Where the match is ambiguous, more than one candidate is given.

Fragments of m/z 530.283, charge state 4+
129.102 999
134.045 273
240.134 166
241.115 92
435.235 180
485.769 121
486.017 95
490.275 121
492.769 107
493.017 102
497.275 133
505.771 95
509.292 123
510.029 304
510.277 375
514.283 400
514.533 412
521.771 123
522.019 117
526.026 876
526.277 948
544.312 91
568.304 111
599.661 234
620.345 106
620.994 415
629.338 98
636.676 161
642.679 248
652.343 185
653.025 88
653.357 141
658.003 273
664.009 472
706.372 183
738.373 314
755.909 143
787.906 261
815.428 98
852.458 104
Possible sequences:
1. KESAKVGDQAQRRVM[Oxidation]KGVD, probability 0.90
PTMs: oxidation on M15; Calculated monoisotopic mass: 2117.1011 Da; Bonds covered: 8 of 18; Protein: Actin-related protein 3 (ACTR3, P61158); Protein positions: 38-56; Species: Homo sapiens; Stretches of unproven order: S3-A4, G7-D8, Q9-G17
Peak identities: 134.045: y1 +D; 652.343: y11(2+); 435.235: y11(3+); 738.373: y13(2+) +GD; 787.906: y14(2+) +V; 568.304: y15(3+) +K; 620.994: y17(3+) +SA; 664.009: y18(3+) +E; 544.312: b5; 815.428: b8 +VGD; 629.338: b17(3+); 620.345: y11-CH4SO(2+); 706.372: y13-CH4SO(2+); 755.909: y14-CH4SO(2+); 240.134: b2-H2O; 241.115: b2-NH3; 514.283: parent-CH4SO(4+); 526.026: parent-NH3(4+); 514.533: parent-CH4SO(4+) 13C; 526.277: parent-NH3(4+) 13C

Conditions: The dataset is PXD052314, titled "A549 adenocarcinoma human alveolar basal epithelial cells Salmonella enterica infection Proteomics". Organisms in this study: Escherichia coli and Homo sapiens. Sample details: strain: A549; material: cells. Measurement was carried out with no protease digestion. Fragmentation: HCD; instrument: Orbitrap Exploris 480.